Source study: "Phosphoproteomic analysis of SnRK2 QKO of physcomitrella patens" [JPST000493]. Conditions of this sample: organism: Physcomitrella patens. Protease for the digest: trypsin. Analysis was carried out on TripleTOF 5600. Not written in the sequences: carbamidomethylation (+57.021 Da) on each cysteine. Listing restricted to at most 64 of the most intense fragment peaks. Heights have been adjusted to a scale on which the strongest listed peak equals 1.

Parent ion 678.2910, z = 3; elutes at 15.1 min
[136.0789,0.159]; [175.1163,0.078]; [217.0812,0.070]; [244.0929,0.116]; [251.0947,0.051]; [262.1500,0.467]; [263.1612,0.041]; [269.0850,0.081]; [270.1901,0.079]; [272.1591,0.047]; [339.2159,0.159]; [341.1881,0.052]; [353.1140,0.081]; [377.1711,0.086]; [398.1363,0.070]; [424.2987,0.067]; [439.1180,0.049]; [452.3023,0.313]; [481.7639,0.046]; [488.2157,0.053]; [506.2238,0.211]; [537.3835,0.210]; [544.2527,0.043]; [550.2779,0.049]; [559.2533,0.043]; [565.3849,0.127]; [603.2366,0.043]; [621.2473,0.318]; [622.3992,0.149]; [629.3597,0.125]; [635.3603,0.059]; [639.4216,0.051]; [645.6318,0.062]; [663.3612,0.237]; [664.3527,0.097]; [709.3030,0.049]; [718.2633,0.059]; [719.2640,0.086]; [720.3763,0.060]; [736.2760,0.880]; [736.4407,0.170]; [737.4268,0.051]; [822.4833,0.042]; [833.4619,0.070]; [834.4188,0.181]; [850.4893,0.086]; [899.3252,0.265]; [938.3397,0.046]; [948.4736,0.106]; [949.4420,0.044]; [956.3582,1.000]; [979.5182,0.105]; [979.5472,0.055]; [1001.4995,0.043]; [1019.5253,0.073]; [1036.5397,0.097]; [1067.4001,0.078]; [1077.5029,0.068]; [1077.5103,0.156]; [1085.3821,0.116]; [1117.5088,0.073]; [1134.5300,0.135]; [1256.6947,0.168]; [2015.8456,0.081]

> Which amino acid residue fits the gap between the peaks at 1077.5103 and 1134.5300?
Gap: 57.0197 | Match: glycine (G) | Residue mass: 57.0215

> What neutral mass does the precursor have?
From (m/z − 1.00728) × 3 we get 2031.851 Da.

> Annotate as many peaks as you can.
ion	m/z
y_1	175.12
internal NE	244.09
y_2	262.15
b_2	270.19
b_3-H3PO4	339.22
y_3	377.17
b_4-H3PO4	452.30
y_4-H2O	488.22
y_4	506.22
b_4	550.28
b_10-NH3++	559.25
b_5-H3PO4	565.38
y_5-H2O	603.24
y_5	621.25
b_6-H3PO4	622.40
a_5	635.36
precursor-H3PO4+++	645.63
b_5	663.36
y_6-H2O	718.26
b_6	720.38
y_6	736.28
b_7-H3PO4	736.44
b_7	834.42
b_8-H3PO4	850.49
y_7	899.33
y_8-H2O	938.34
b_8	948.47
y_8	956.36
b_9-H3PO4	979.52
b_10-H3PO4	1036.54
y_9-H2O	1067.40
b_9	1077.51
y_9	1085.38
b_10-NH3	1117.51
b_10	1134.53

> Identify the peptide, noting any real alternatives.
1. RIS[Phospho]LIGNNEGYDDEDSR [0.99]

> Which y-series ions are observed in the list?
y1, y2, y3, y4, y5, y6, y7, y8 and y9.

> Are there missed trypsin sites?
Missed cleavages: 1; C-terminal to R1.

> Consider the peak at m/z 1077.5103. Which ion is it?
m/z 1077.5103 = b_9; the first 9 residues (RISLIGNNE), charge 1+.

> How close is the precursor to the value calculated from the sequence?
The calculated m/z is 678.2918, so the error is -1.1 ppm.